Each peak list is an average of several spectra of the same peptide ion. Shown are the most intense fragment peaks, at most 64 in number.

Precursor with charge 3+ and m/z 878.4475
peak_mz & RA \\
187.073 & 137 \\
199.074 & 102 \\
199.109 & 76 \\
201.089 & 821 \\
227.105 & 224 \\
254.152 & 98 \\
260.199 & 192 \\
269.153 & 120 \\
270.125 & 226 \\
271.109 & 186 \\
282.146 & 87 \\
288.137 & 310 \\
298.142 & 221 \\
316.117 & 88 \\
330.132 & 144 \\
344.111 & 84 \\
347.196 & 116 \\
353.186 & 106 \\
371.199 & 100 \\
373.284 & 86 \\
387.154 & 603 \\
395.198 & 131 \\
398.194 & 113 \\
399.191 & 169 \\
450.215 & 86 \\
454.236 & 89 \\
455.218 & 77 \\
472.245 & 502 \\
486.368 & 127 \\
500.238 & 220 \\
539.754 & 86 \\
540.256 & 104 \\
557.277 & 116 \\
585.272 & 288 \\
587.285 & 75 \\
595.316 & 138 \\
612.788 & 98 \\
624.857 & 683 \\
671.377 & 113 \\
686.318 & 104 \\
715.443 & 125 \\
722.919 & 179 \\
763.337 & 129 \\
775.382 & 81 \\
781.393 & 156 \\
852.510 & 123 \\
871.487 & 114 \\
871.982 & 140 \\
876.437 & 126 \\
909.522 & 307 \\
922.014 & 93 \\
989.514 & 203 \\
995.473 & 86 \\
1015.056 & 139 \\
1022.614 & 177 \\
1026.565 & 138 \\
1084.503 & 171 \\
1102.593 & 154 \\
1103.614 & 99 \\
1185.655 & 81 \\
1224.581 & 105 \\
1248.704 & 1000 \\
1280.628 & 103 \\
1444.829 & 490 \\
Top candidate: AEEGIWM[Carbamidomethyl]TDVPVPELGHNDLLIK
Assignment confidence: 90%
Next best: AEEGIWMTD[Carbamidomethyl]VPVPELGHNDLLIK, probability 10%
Modifications: carbamidomethylation on M7 | Formula: C118H185N29O37S | Theoretical neutral mass: 2632.3207 Da | Explained intensity: 55% | Backbone bonds with an ion: 13 of 22 | Protein match: L-threonine 3-dehydrogenase (tdh, P07913) | Protein positions: 9-31 | Protein's organism: Escherichia coli | Residues whose order the peaks leave open: A1-E2, M7-V10, P11-V12, P13-E14, G16-H17, N18-D19, I22-K23
Fragment annotation, assuming the first:
ion	m/z
int. EG	187.073
int. PE-CO	199.109
b2	201.089
int. PE	227.105
y2	260.199
int. EEG	316.117
b3	330.132
y3	373.284
b4	387.154
a5	472.245
y4	486.368
b5	500.238
y11(2+)	624.857
b6	686.318
y6	715.443
y13(2+)	722.919
y16-H2O(2+)	871.487
y16-NH3(2+)	871.982
y8	909.522
y9	1022.614
y11	1248.704
y13	1444.829

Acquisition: Organism of origin: Escherichia coli. Method used for fragmentation: HCD.